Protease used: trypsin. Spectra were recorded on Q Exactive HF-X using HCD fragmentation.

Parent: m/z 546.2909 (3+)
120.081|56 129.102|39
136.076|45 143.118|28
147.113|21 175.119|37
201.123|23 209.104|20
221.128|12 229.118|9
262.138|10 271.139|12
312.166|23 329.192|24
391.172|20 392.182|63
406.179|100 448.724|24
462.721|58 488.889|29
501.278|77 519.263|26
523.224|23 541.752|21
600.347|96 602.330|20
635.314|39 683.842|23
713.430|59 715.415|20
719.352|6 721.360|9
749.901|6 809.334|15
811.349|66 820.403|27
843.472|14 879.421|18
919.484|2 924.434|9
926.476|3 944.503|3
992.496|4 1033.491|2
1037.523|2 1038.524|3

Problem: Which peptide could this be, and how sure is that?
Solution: DLERGCHLLVATPGR
Reliability: near certain

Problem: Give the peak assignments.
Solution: y1 at 175.119; y3 at 329.192; y5 at 501.278; y6 at 600.347; y7 at 713.430; b2 at 229.118; b7 at 811.349; b7++ at 406.179; b8 at 924.434; b8++ at 462.721; b9 at 1037.523; b9++ at 519.263; y3-NH3 at 312.166; a2 at 201.123; b9 M+1 at 1038.524

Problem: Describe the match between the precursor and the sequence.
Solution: The deviation from the calculated m/z of 546.2911 is -0.4 ppm.

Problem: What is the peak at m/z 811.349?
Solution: m/z 811.349 is due to b7, that is, the first 7 residues (DLERGCH), charge 1+.

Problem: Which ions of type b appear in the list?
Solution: b2, b7, b8 and b9.